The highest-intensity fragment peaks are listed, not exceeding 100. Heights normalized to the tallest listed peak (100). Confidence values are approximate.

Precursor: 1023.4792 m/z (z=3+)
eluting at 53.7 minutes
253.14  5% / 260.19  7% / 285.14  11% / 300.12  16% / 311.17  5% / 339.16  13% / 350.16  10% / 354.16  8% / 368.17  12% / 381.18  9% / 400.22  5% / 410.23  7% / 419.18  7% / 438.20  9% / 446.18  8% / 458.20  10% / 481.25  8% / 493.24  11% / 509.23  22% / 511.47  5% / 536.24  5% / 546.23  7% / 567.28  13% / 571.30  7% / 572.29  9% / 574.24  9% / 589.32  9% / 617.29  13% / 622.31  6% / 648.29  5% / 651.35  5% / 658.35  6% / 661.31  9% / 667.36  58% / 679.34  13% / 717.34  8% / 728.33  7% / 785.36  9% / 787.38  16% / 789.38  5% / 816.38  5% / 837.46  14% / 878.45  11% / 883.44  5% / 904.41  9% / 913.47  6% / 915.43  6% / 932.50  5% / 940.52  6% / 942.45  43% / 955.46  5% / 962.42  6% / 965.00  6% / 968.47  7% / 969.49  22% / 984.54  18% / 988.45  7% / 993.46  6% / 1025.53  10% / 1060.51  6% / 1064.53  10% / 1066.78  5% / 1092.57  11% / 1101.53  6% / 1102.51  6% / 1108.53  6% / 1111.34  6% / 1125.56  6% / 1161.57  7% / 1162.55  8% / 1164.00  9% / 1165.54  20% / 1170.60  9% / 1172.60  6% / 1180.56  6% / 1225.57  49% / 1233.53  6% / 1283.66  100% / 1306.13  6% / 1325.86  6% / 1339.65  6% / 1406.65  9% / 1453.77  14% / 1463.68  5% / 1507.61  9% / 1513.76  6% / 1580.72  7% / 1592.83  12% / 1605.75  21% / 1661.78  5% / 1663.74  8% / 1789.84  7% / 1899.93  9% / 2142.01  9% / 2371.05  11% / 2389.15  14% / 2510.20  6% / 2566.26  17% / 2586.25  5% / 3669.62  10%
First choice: GLP[+15.9949]GPP[+15.9949]GAP[+15.9949]GPQGFQGPPGEPGEPGASGP[+15.9949]MGPR (30%)
Neutral mass: 3067.416 Da
Peak annotations:
mz,ion
1225.57,y13
942.45,y10
1605.75,y17
679.34,b8
350.16,y7-H2O(2+)
1406.65,b15
717.34,y7
1463.68,b16
651.35,a8
536.24,y11(2+)

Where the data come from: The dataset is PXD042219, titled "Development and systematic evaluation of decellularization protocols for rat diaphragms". The sample derives from Rattus norvegicus. The study compares decellularization protocols for rat diaphragms using 1% or 0.1% sodium dodecyl sulfate or 4% sodium deoxycholate, applied by orbital shaking or retrograde perfusion through the vena cava. Decellularized matrices were assessed by DNA quantification, biomechanics, histology, electron microscopy and proteomics. About 5 mg decellularized diaphragm tissue was homogenized and lyophilized, then digested by filter-aided sample preparation (FASP). Nano-LC (UltiMate 3000) coupled to an ESI-QTOF Impact II mass spectrometer. The enzyme used for digestion was trypsin. Measured on impact II.